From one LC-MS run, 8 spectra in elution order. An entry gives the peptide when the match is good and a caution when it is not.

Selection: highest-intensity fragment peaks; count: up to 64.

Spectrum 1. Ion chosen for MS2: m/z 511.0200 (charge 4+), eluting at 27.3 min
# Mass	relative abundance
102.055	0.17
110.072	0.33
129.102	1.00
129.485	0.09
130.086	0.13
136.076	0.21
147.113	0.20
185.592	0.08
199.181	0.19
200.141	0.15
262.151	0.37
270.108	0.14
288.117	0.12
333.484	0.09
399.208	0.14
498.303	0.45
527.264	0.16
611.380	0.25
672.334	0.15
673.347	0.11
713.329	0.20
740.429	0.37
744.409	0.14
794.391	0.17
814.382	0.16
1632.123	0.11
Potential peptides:
1) RVLELEKDTAATGEQHSR as its M+1 isotope | fairly high, 90%
Observed mass: 2040.051 Da (M+1 peak)
Ion assignments:
m/z 102.055: imm(E)
m/z 110.072: imm(H)
m/z 262.151: y2
m/z 270.108: internal DTA-18
m/z 288.117: internal DTA
m/z 399.208: y3
m/z 498.303: b4
m/z 527.264: y4
m/z 611.380: b5
m/z 713.329: y6
m/z 740.429: b6
m/z 814.382: y7

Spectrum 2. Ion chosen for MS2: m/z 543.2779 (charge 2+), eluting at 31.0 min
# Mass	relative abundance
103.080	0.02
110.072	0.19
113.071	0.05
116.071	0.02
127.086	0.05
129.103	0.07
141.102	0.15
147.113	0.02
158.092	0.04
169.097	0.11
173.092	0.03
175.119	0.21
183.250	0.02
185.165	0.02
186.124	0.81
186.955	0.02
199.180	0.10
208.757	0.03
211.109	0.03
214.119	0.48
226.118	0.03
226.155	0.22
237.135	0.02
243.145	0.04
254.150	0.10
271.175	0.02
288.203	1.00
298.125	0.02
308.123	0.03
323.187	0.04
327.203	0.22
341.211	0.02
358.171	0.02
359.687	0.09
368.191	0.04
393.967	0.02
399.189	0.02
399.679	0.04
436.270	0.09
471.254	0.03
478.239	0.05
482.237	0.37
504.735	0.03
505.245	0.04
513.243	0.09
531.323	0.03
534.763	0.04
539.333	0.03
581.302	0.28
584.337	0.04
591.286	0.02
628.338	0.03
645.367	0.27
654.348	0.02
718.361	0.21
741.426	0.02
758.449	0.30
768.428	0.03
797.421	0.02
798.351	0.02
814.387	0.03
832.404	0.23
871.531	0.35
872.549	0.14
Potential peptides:
1) [Delta:H(2)C(2)]-NLNHVSYGR | fairly high, 85%
Observed mass: 1084.541 Da
Ion assignments:
m/z 110.072: imm(H)
m/z 113.071: a1
m/z 158.092: y1-17
m/z 175.119: y1
m/z 226.155: a2
m/z 254.150: b2
m/z 308.123: internal SYG
m/z 359.687: y6(2+)
m/z 368.191: b3
m/z 482.237: y4
m/z 534.763: precursor-17(2+)
m/z 581.302: y5
m/z 718.361: y6
m/z 814.387: y7-18
m/z 832.404: y7

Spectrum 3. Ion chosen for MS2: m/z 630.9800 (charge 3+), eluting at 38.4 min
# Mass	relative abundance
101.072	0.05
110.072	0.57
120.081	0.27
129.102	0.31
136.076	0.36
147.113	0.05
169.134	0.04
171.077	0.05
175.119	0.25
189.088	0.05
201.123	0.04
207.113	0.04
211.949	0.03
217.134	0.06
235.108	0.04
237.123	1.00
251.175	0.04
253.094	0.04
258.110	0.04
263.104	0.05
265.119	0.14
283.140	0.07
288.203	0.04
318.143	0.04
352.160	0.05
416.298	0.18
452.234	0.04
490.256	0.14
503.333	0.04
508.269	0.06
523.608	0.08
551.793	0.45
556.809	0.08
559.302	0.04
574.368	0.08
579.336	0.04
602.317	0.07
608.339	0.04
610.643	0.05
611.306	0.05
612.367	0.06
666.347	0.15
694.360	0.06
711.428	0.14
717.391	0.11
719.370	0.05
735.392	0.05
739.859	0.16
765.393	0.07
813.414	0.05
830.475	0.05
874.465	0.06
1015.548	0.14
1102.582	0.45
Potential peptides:
1) TYSTSFTPMYHAVTKR as its M+1 isotope | high, 99%
Observed mass: 1889.918 Da (M+1 peak)
Ion assignments:
m/z 110.072: imm(H)
m/z 120.081: imm(F)
m/z 136.076: imm(Y)
m/z 171.077: internal ST-18
m/z 175.119: y1
m/z 189.088: internal ST
m/z 201.123: internal VT
m/z 207.113: internal SF-28
m/z 235.108: internal SF
m/z 237.123: a2
m/z 265.119: b2
m/z 503.333: y4
m/z 551.793: y9(2+)
m/z 574.368: y5
m/z 602.317: y10(2+)
m/z 711.428: y6
m/z 719.370: y12(2+)
m/z 813.414: y14(2+)
m/z 1102.582: y9

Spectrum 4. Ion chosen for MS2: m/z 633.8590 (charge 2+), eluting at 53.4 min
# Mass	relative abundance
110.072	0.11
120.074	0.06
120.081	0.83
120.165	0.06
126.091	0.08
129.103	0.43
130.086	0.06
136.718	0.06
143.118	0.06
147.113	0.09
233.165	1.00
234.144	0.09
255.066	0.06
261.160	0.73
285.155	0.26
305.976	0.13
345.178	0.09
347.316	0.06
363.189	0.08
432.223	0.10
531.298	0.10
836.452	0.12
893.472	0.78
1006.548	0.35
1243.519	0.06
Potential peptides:
1) LFIGGK[Acetyl]FVESK | fairly high, 85%
Observed mass: 1265.703 Da
Ion assignments:
m/z 120.081: imm(F)
m/z 126.091: imm(K(ac)-17)
m/z 129.103: y1-18
m/z 130.086: y1-17
m/z 143.118: imm(K(ac))
m/z 147.113: y1
m/z 233.165: a2
m/z 234.144: y2
m/z 261.160: b2
m/z 285.155: internal GGK[Acetyl]
m/z 345.178: y3-18
m/z 363.189: y3
m/z 432.223: internal GGK[Acetyl]F
m/z 836.452: y7
m/z 893.472: y8
m/z 1006.548: y9

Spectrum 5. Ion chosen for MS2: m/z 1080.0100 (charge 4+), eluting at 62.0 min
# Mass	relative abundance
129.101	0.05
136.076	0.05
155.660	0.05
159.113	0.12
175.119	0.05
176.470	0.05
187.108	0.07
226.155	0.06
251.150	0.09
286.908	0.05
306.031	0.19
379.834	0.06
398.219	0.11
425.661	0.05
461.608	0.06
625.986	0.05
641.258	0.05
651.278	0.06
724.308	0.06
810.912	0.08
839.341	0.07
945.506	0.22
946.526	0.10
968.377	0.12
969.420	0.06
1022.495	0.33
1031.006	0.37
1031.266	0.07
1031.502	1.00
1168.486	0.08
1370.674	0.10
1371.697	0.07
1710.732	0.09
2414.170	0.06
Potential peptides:
1) SVASFSIYSPHTGIQEYQDGVPKIPTAC[Carbamidomethyl]ITVEDAEMMSR as its M+2 isotope | low, 40%
2) SVASFSIYSPHTGIQ[Deamidated]EYQDGVPKIPTAC[Carbamidomethyl]ITVEDAEMMSR as its M+1 isotope | very low, 10%
3) SVASFSIYSPHTGIQEYQ[Deamidated]DGVPKIPTAC[Carbamidomethyl]ITVEDAEMMSR as its M+1 isotope | very low, 10%
The 1 Da shift has two readings: isotope or deamidation.
Observed mass: 4316.011 Da (M+2 peak)
Ion assignments, taking the likeliest candidate:
m/z 136.076: imm(Y)
m/z 159.113: a2
m/z 175.119: y1
m/z 187.108: b2
m/z 724.308: y6
m/z 839.341: y7
m/z 968.377: y8
m/z 1168.486: y10
m/z 1710.732: y15

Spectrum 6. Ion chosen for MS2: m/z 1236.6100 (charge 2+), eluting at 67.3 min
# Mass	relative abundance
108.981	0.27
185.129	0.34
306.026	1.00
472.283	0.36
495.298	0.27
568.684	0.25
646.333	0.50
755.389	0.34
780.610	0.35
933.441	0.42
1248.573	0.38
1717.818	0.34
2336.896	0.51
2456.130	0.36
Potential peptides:
1) AIVAGDEVIQEVDTVASEC[Propionamide]PSLR | low, 40%
Observed mass: 2471.205 Da
Ion assignments:
m/z 185.129: b2
m/z 472.283: y4
m/z 646.333: y5
m/z 755.389: b8
m/z 933.441: y8
m/z 1248.573: y11
m/z 1717.818: y15

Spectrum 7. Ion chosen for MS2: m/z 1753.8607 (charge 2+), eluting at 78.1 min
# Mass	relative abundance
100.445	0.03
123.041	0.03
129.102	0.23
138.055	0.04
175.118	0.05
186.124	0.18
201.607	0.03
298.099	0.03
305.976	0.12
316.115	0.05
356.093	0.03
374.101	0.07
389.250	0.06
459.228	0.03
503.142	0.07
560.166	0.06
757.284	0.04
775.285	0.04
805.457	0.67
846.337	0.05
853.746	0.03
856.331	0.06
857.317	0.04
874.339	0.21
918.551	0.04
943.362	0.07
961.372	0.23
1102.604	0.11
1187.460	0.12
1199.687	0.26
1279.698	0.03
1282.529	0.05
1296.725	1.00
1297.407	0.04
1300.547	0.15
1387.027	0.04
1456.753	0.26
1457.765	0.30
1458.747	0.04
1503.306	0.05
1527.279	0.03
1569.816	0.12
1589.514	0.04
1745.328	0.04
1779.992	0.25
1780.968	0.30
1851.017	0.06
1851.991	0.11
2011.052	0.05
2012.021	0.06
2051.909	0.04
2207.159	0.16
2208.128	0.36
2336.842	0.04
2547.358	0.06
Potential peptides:
1) C[Pyro-carbamidomethyl]TEEGKWSPELPVC[Carbamidomethyl]APIIC[Carbamidomethyl]PPPSIPTFATLR | medium, 70%
Observed mass: 3505.707 Da
Ion assignments:
m/z 175.118: y1
m/z 186.124: internal GK
m/z 316.115: internal EEG
m/z 356.093: b3-18
m/z 374.101: b3
m/z 389.250: y3
m/z 503.142: b4
m/z 560.166: b5
m/z 805.457: y7
m/z 856.331: b7-18
m/z 857.317: b7-17
m/z 874.339: b7
m/z 918.551: y8
m/z 943.362: b8-18
m/z 961.372: b8
m/z 1102.604: y10
m/z 1187.460: b10
m/z 1199.687: y11
m/z 1279.698: y12-17
m/z 1282.529: b11-18
m/z 1296.725: y12
m/z 1300.547: b11
m/z 1456.753: y13
m/z 1457.765: y13 13C
m/z 1569.816: y14
m/z 1745.328: precursor-17(2+)
m/z 1779.992: y16
m/z 1851.017: y17
m/z 2011.052: y18
m/z 2207.159: y20

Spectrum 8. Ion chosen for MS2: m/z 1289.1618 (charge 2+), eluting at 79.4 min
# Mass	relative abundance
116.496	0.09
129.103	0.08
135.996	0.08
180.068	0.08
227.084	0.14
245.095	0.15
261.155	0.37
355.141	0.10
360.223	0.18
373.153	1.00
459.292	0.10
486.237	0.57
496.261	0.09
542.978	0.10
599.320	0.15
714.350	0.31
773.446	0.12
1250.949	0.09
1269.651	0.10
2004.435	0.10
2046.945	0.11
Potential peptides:
1) [Delta:H(2)C(2)]-M[Oxidation]AQLLDLSVDESEAFLSNLVVNK | low, 40%
Observed mass: 2576.309 Da
Ion assignments:
m/z 129.103: y1-18
m/z 227.084: b2-18
m/z 245.095: b2
m/z 261.155: y2
m/z 355.141: b3-18
m/z 360.223: y3
m/z 373.153: b3
m/z 459.292: y4
m/z 486.237: b4
m/z 599.320: b5
m/z 714.350: b6
m/z 773.446: y7

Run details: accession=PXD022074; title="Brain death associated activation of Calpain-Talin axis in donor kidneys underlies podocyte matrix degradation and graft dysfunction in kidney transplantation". The sample originates from Homo sapiens. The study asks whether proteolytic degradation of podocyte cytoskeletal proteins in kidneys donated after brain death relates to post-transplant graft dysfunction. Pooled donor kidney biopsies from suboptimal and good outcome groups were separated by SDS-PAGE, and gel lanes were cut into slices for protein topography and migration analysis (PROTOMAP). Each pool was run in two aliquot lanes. The sample: run type: fraction series; material: kidney cortex biopsy, pooled; fraction: gel slice 13. The proteins had been digested by trypsin. The instrument in this experiment was Q Exactive HF.